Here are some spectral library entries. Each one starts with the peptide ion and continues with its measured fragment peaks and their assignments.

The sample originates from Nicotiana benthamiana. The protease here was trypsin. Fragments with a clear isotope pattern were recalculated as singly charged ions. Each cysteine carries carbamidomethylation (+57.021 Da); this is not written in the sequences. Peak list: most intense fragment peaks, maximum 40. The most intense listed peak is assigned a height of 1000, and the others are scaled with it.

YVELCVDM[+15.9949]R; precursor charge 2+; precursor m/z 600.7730
* 101.071 61
* 102.055 65 (immonium E)
* 120.081 212
* 129.066 47
* 129.102 132
* 130.086 50
* 133.043 51 (immonium C(cam))
* 136.076 743 (immonium Y)
* 147.113 103
* 175.119 136 (y1)
* 183.113 68
* 200.103 52
* 201.123 168 (VE-CO internal)
* 215.139 86 (EL-CO internal)
* 229.118 81 (VE internal)
* 233.165 63
* 235.144 1000 (a2)
* 240.098 48
* 243.134 58 (EL internal)
* 248.160 62
* 258.156 184 (y2-CH4SO)
* 263.139 348 (b2)
* 282.144 56
* 287.098 78
* 322.154 193 (y2)
* 385.154 55
* 392.181 148 (b3)
* 437.076 53
* 437.181 88 (y3)
* 489.303 74
* 536.250 85 (y4)
* 632.282 211 (y5-CH4SO)
* 696.280 231 (y5)
* 731.405 55
* 745.366 226 (y6-CH4SO)
* 809.364 157 (y6)
* 856.399 70
* 874.409 518 (y7-CH4SO)
* 938.407 303 (y7)
* 1199.656 82
Estimated probability: 99%